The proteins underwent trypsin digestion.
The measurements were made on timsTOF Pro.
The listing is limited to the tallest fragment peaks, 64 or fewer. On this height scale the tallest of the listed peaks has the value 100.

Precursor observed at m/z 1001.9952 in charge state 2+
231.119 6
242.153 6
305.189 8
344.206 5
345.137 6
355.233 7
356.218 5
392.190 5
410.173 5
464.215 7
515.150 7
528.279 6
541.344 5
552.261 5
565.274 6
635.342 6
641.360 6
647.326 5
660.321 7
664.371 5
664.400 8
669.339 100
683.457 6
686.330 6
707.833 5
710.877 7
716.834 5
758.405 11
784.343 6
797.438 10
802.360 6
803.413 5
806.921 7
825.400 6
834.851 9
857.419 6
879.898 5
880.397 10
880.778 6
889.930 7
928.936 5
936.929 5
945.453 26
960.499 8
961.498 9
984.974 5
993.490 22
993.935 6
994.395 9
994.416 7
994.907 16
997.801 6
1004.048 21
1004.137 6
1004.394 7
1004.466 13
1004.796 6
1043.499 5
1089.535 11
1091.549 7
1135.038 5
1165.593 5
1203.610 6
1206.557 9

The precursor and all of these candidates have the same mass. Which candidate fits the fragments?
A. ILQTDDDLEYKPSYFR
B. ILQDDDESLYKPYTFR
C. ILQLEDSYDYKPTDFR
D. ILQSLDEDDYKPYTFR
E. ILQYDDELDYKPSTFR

The peptide is ILQTDDDLEYKPSYFR (A). How many b and y ions match? 10 for A, 2 for B, 2 for C, 3 for D and 2 for E.

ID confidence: confident
Marked peaks: 242.153: internal-LQ, 355.233: b3+, 669.339: y5+, 686.330: b6+, 707.833: b12-NH3++, 716.834: y11++, 784.343: b7-NH3+, 797.438: y6+, 879.898: y14-H2O++, 880.397: y14-NH3++, 936.929: y15-NH3++, 945.453: y15++, 960.499: y7+, 961.498: y7+ 13C, 993.490: precursor-NH3++, 1043.499: b9+, 1089.535: y8+, 1206.557: b10+